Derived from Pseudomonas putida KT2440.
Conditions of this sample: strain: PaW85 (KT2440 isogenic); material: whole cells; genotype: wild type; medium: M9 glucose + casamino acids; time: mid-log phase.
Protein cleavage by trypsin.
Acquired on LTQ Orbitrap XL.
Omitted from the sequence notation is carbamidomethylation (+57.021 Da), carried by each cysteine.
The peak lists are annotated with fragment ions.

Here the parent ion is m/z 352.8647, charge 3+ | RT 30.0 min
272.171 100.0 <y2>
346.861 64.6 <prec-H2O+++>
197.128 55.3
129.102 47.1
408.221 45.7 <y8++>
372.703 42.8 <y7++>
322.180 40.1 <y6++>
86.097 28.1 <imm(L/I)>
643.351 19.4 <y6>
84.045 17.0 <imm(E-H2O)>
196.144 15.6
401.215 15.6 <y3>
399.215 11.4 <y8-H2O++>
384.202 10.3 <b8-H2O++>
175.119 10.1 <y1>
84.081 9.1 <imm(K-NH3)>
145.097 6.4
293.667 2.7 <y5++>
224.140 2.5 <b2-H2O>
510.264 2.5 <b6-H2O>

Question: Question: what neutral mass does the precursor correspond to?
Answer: 1055.572 Da, where the mass equals 3 times (m/z − 1.00728).

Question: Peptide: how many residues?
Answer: Length: 10 residues.

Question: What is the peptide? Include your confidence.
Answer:
1. QLATGGKEPR 99%